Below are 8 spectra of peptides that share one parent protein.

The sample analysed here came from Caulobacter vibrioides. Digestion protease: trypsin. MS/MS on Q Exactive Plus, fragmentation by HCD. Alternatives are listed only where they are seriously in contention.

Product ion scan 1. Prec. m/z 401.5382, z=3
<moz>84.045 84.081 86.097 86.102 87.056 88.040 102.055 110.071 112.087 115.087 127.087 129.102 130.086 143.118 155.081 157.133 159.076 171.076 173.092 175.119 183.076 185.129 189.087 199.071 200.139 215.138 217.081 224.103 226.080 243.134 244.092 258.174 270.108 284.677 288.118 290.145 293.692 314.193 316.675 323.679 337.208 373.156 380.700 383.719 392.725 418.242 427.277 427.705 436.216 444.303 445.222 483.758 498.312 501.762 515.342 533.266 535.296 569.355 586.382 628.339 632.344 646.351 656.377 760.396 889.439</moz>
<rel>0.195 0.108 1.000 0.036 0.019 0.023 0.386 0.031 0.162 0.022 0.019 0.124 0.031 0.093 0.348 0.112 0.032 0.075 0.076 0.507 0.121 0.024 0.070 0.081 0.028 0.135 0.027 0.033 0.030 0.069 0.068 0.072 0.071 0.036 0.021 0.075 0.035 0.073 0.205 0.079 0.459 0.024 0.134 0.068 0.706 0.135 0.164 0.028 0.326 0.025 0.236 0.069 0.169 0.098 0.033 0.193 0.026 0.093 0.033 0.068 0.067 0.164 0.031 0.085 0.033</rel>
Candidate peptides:
- EALENLDKDR: confident
Peak assignments: imm. L/I (86.097), y(1) (175.119), a(1) (102.055), y(7)-H2O(2+) (436.216), y(7)(2+) (445.222), imm. E-H2O (84.045), y(4) (533.266), y(5) (646.351), imm. R-NH3 (112.087), int. LE-CO (215.138), y(3) (418.242), y(6)(2+) (380.700), b(2)-H2O (183.076), int. AL-CO (157.133), imm. K-NH3 (84.081), y(8)(2+) (501.762), y(6) (760.396), y(5)(2+) (323.679), a(2) (173.092), y(2) (290.145), int. LE (243.134), int. EN (244.092), y(5)-H2O (628.339), y(7) (889.439), int. EN-H2O (226.080), int. AL (185.129), imm. D (88.040), imm. N (87.056)

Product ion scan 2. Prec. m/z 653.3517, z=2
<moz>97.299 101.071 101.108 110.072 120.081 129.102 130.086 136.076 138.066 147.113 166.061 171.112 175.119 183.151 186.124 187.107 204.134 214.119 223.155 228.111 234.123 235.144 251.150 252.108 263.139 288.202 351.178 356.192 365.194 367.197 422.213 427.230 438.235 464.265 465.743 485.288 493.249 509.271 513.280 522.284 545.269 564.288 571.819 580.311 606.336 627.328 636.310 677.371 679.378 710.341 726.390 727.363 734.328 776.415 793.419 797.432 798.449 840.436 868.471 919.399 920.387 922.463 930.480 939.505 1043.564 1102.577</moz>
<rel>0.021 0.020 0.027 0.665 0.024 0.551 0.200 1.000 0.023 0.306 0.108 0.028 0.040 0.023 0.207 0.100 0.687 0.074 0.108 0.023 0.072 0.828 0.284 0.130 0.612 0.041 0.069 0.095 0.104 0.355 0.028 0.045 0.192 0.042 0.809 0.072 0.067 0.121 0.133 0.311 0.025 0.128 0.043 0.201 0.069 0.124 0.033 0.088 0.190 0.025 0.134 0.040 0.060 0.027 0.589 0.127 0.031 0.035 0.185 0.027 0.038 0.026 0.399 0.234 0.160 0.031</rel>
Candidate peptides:
- YVIHNVAAAYGK: confident
Peak assignments: imm. Y (136.076), a(2) (235.144), y(9)(2+) (465.743), y(2) (204.134), imm. H (110.072), b(2) (263.139), y(8) (793.419), y(1)-H2O (129.102), y(9) (930.480), y(3) (367.197), y(10)(2+) (522.284), y(1) (147.113), int. IH (251.150), b(9) (939.505), y(2)-H2O (186.124), y(6) (580.311), y(1)-NH3 (130.086), y(4) (438.235), y(7) (679.378), b(8) (868.471), y(10) (1043.564), b(6) (726.390), b(4) (513.280), int. HN (252.108), b(7) (797.432), b(5) (627.328), y(5) (509.271), int. IH-CO (223.155), int. IHN (365.194), y(2)-NH3 (187.107), int. NVAA (356.192), int. NV (214.119), a(4) (485.288), int. HNV (351.178), y(11)(2+) (571.819), int. VIHN (464.265), b(10) (1102.577), int. VA (171.112), int. HNVA (422.213), imm. K (101.108)

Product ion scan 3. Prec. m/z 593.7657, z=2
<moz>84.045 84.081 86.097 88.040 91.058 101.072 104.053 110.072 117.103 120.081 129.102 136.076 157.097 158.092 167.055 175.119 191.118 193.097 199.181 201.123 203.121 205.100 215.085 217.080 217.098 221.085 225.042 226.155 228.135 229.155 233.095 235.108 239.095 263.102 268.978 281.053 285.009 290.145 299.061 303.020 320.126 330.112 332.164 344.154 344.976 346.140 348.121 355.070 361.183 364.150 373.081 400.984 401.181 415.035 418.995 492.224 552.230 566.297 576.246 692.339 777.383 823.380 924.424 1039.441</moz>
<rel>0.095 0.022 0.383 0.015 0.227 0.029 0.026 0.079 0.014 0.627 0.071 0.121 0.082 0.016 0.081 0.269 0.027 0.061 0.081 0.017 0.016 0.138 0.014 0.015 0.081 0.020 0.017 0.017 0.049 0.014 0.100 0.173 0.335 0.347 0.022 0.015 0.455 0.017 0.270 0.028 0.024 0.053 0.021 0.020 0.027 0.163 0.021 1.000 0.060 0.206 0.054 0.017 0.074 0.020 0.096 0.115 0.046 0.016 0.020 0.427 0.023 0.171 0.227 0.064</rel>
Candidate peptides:
- FDTMVTMADR: confident
Peak assignments: imm. F (120.081), y(6) (692.339), b(2) (263.102), y(1) (175.119), y(8) (924.424), b(3) (364.150), a(2) (235.108), y(7) (823.380), b(3)-H2O (346.140), y(4) (492.224), y(3) (361.183), int. DTM-H2O (330.112), imm. M (104.053), int. TMV (332.164), int. DTM (348.121), y(3)-NH3 (344.154), b(5)-H2O (576.246), y(2) (290.145), y(1)-NH3 (158.092), imm. D (88.040)

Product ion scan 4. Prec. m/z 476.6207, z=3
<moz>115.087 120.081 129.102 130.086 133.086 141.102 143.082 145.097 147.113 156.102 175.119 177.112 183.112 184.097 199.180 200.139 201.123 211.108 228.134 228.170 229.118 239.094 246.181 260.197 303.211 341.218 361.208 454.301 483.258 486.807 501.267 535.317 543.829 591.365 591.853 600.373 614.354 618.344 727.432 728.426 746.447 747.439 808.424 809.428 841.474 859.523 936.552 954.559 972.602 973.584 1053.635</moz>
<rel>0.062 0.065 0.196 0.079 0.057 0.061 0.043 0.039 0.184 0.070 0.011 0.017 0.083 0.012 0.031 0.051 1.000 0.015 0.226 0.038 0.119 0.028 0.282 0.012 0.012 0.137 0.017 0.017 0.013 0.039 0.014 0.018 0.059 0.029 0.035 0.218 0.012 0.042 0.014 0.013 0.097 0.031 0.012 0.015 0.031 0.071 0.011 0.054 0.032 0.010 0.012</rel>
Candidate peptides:
- DILNLIKEKDVK: confident
Peak assignments: a(2) (201.123), y(2) (246.181), int. LN (228.134), y(10)(2+) (600.373), y(1)-H2O (129.102), y(1) (147.113), int. ILN (341.218), b(2) (229.118), y(6) (746.447), y(1)-NH3 (130.086), y(7) (859.523), y(9)(2+) (543.829), int. LN-CO (200.139), y(5) (618.344), y(8)(2+) (486.807), y(2)-H2O (228.170), y(10)-NH3(2+) (591.853), y(8) (972.602), y(10)-H2O(2+) (591.365), y(9)-NH3(2+) (535.317), y(3) (361.208), int. ILNL (454.301), b(2)-H2O (211.108), int. KEKD (501.267), y(6)-H2O (728.426)

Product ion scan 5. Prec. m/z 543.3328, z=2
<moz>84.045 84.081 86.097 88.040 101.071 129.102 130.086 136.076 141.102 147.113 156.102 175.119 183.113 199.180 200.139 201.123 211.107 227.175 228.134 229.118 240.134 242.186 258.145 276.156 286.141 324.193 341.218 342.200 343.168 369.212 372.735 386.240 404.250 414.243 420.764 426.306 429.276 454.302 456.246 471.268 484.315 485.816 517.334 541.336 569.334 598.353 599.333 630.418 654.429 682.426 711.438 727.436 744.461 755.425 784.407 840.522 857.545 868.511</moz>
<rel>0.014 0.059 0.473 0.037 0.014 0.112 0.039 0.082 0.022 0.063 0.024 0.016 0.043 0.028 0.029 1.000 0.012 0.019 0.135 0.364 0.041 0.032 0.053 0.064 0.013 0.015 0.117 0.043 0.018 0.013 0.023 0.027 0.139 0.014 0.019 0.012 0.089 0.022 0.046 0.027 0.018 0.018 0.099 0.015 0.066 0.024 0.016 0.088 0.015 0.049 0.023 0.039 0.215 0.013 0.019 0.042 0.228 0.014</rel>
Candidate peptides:
- DILNLIKEK: confident
Peak assignments: a(2) (201.123), imm. L/I (86.097), b(2) (229.118), y(7) (857.545), y(6) (744.461), y(3) (404.250), int. LN (228.134), int. ILN (341.218), y(1)-H2O (129.102), y(4) (517.334), y(7)(2+) (429.276), y(5) (630.418), b(5) (569.334), y(2) (276.156), y(1) (147.113), imm. K-NH3 (84.081), y(2)-H2O (258.145), b(4) (456.246), b(3) (342.200), y(7)-NH3 (840.522), y(1)-NH3 (130.086), y(6)-NH3 (727.436), a(1) (88.040), int. IK (242.186), int. LN-CO (200.139), int. IL-CO (199.180), y(3)-H2O (386.240), y(6)(2+) (372.735), int. ILNL (454.302), y(7)-NH3(2+) (420.764), int. IL (227.175), y(8)(2+) (485.816), int. LIKE (484.315), a(5) (541.336), b(3)-H2O (324.193), imm. E-H2O (84.045), b(2)-H2O (211.107)

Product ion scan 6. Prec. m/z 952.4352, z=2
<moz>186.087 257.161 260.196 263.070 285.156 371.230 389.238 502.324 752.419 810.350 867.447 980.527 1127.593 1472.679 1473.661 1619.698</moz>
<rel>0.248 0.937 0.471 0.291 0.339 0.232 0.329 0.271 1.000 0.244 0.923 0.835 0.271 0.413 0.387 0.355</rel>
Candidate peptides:
- AGGVM[Oxidation]DDDFIDSYIELK: confident
Peak assignments: y(6) (752.419), a(4) (257.161), y(7) (867.447), y(8) (980.527), y(2) (260.196), y(12) (1472.679), y(13) (1619.698), b(4) (285.156), y(3) (389.238), int. M[Oxidation]D (263.070), y(4) (502.324), y(9) (1127.593), b(3) (186.087), y(13)(2+) (810.350), y(3)-H2O (371.230)

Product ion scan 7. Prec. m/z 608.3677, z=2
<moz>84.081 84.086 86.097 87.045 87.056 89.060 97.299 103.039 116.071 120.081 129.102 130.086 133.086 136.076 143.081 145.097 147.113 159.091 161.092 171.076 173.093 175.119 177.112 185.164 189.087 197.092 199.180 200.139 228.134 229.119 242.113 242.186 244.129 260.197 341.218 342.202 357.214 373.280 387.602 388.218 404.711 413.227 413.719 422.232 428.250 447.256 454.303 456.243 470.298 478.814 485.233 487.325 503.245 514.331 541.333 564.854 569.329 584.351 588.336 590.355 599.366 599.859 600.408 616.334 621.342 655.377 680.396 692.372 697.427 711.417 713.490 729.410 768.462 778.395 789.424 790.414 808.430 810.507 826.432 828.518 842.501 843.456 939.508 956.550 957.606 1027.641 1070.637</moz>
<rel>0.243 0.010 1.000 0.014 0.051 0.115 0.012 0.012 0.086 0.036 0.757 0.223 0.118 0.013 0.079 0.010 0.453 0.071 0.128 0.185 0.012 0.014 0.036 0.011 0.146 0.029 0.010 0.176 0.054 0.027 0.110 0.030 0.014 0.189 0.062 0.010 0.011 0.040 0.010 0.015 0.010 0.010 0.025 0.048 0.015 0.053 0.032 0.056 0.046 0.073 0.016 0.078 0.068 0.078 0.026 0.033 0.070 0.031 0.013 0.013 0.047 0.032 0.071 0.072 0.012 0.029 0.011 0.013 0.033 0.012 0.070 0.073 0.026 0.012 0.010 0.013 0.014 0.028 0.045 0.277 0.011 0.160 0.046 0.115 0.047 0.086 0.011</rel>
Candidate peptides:
- STAKDILNLIK: confident
Peak assignments: imm. L/I (86.097), y(1)-H2O (129.102), y(1) (147.113), y(7) (828.518), imm. K-NH3 (84.081), y(1)-NH3 (130.086), y(2) (260.197), b(2)-H2O (171.076), int. AK (200.139), b(8) (843.456), b(2) (189.087), a(2) (161.092), b(9) (956.550), b(3)-H2O (242.113), y(9) (1027.641), y(4) (487.325), y(9)(2+) (514.331), y(8)(2+) (478.814), b(7) (729.410), b(6) (616.334), y(5) (600.408), y(6) (713.490), b(5) (503.245), int. ILN (341.218), int. DILN (456.243), int. LN (228.134), imm. N (87.056), b(8)(2+) (422.232), p-H2O(2+) (599.366), y(4)-NH3 (470.298), b(9)-NH3 (939.508), b(8)-NH3 (826.432), y(3) (373.280), y(10)(2+) (564.854), p-NH3(2+) (599.859), int. ILNL (454.303), y(2)-H2O (242.186), y(7)-H2O (810.507), int. DI (229.119), b(8)-NH3(2+) (413.719), b(5)-H2O (485.233), b(4) (388.218), int. AKDI (428.250), int. KD (244.129), a(6) (588.336), int. TA (173.093), int. KDI (357.214), int. DIL (342.202), b(8)-H2O(2+) (413.227), int. TA-CO (145.097)

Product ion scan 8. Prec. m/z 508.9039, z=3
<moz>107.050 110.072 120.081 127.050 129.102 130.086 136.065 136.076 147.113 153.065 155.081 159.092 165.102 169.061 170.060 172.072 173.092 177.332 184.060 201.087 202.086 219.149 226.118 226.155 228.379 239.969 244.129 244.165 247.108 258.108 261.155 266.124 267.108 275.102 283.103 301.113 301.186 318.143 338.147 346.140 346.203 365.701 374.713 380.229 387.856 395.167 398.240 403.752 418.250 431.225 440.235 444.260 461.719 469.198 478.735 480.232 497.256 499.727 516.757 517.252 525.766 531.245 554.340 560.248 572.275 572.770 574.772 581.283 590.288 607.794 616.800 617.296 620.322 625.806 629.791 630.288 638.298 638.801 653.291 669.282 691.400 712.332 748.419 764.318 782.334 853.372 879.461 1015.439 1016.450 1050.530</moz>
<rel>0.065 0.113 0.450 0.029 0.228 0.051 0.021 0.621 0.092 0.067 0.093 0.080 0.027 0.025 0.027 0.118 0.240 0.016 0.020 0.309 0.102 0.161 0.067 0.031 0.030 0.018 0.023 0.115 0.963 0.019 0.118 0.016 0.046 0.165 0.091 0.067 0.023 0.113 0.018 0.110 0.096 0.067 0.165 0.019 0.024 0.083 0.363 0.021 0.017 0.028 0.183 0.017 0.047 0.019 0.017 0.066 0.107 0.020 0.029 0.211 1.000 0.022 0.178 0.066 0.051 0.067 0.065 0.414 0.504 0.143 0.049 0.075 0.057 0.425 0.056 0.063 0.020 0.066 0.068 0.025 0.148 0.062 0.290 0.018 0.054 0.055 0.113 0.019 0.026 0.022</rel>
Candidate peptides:
- [Gln->pyro-Glu]-QYAEGNMGHRPGPK: confident
Peak assignments: y(10)(2+) (525.766), a(2) (247.108), imm. Y (136.076), y(11)(2+) (590.288), y(12)(2+) (625.806), y(11)-H2O(2+) (581.283), y(4) (398.240), int. AE (201.087), y(7) (748.419), int. AE-CO (173.092), y(1)-H2O (129.102), y(10)-NH3(2+) (517.252), y(8)(2+) (440.235), y(5) (554.340), y(7)(2+) (374.713), b(2) (275.102), y(6) (691.400), int. GN (172.072), y(2) (244.165), imm. H (110.072), y(8) (879.461), a(3) (318.143), b(3) (346.140), y(9)(2+) (497.256), y(6)(2+) (346.203), int. PG (155.081), y(1) (147.113), int. EGN-H2O (283.103), y(12)-NH3(2+) (617.296), int. EGN (301.113), y(1)-NH3 (130.086), y(12)-H2O(2+) (616.800), y(2)-H2O (226.155), y(3) (301.186), y(10) (1050.530), y(4)-H2O (380.229), int. AEG (258.108)

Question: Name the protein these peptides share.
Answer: Glutamine synthetase (glnA, A0A0H3C9D7).

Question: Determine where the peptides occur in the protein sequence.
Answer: STAKDILNLIK (2-12), DILNLIKEK (6-14), DILNLIKEKDVK (6-17), QYAEGNMGHRPGPK (165-178), FDTMVTMADR (226-235), YVIHNVAAAYGK (241-252), EALENLDKDR (417-426), AGGVMDDDFIDSYIELK (431-447).

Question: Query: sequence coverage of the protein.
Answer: Coverage by residue: 79 of 469 (17%).